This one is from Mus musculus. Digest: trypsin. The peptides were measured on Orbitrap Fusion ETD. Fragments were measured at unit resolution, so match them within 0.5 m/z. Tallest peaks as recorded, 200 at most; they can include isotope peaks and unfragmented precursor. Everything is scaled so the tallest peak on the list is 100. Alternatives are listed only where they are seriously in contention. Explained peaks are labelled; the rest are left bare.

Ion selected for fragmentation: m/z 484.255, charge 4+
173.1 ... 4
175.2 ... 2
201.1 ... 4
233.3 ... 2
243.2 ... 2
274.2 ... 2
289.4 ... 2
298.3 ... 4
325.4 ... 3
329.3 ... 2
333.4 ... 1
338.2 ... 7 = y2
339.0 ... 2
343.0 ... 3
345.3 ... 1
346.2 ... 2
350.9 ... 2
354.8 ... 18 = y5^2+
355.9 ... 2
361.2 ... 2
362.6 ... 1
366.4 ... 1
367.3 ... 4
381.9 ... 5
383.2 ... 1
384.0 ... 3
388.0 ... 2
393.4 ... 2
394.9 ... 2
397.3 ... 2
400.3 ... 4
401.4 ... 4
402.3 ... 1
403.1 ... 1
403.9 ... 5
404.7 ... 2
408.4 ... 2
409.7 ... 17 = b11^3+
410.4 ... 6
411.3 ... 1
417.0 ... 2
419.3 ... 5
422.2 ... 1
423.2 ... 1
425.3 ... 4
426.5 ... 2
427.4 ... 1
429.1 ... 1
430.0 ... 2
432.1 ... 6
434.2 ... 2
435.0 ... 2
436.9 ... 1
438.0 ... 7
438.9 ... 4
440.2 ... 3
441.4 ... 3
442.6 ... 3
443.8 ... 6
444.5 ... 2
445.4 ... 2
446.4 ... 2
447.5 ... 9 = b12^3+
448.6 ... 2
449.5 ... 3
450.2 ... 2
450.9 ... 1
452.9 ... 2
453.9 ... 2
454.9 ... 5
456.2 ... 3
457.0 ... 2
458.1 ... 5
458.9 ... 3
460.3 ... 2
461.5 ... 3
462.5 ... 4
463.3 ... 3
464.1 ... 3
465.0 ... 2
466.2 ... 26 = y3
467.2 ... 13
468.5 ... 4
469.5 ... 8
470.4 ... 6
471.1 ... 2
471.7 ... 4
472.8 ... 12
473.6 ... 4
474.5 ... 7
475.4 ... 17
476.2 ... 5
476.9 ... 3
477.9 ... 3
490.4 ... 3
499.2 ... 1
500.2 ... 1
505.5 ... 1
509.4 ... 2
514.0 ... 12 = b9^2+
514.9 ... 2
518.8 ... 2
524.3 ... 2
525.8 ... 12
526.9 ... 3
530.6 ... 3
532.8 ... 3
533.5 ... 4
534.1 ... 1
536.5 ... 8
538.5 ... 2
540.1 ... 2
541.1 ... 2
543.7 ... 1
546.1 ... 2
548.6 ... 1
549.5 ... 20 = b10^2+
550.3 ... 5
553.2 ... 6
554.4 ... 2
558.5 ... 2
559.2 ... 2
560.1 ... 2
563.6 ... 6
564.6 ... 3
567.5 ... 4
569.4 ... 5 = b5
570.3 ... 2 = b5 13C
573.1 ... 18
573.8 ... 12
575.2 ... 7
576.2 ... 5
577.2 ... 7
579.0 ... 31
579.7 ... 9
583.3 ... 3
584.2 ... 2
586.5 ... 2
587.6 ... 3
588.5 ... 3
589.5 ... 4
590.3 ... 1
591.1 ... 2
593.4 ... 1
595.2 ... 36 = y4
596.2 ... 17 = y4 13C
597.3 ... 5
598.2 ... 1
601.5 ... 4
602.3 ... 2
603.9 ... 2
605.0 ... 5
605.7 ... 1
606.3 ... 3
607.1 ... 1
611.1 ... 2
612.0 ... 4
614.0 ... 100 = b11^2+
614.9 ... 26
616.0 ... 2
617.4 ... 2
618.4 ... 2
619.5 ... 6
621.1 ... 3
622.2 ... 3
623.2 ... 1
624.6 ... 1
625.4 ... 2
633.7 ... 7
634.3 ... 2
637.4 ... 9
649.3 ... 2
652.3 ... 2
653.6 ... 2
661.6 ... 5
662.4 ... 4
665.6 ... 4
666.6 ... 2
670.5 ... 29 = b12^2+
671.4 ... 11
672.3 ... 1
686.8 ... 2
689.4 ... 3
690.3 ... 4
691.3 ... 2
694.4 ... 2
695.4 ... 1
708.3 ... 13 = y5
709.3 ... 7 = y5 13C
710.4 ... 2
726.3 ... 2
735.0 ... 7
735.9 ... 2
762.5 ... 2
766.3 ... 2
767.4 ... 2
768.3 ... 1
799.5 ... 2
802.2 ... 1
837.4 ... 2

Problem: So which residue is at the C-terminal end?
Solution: R, that is, arginine.

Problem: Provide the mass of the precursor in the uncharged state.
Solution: By the relation M = (m/z − 1.00728) × 4, M is 1932.991 Da.

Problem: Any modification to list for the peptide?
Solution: No, nothing to report.

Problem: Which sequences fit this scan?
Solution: LKQAKEEAQAEIEQYR 0.99

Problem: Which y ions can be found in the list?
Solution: y2, y3, y4 and y5.